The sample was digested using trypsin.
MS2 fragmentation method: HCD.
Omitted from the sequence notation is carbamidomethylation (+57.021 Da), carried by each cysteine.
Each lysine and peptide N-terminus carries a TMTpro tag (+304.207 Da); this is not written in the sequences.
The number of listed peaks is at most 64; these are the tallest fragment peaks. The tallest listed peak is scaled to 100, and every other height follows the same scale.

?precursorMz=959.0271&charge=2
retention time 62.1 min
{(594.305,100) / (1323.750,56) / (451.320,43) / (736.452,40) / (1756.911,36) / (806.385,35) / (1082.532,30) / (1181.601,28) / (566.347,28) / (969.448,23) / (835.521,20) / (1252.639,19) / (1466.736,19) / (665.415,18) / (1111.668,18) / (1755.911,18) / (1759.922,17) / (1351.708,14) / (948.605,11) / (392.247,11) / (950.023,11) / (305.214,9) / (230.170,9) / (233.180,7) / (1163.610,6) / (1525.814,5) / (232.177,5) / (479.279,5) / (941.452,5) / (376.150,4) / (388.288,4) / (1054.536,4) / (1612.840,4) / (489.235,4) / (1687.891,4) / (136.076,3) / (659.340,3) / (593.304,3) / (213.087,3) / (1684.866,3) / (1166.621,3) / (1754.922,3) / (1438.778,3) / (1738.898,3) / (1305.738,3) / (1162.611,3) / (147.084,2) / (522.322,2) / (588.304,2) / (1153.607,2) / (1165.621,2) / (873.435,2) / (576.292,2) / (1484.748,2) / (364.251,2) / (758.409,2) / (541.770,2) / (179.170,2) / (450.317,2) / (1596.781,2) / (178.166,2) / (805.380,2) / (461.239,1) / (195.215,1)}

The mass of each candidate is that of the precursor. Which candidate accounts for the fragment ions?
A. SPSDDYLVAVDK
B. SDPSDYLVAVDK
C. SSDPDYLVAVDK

Answer: C

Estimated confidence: 0.99
Peaks accounted for: 136.076 -> imm. Y | 213.087 -> internal DP | 305.214 -> intact tag | 364.251 -> a1 | 376.150 -> internal PDY | 392.247 -> b1 | 451.320 -> y1 | 479.279 -> b2 | 489.235 -> internal PDYL | 566.347 -> y2 | 576.292 -> b3-18 | 588.304 -> internal PDYLV | 594.305 -> b3 | 659.340 -> internal PDYLVA | 665.415 -> y3 | 736.452 -> y4 | 806.385 -> b5 | 835.521 -> y5 | 941.452 -> a6 | 948.605 -> y6 | 950.023 -> precursor-18^2+ | 969.448 -> b6 | 1054.536 -> a7 | 1082.532 -> b7 | 1111.668 -> y7 | 1153.607 -> a8 | 1181.601 -> b8 | 1252.639 -> b9 | 1305.738 -> y9-18 | 1323.750 -> y9 | 1351.708 -> b10 | 1438.778 -> y10 | 1466.736 -> b11 | 1525.814 -> y11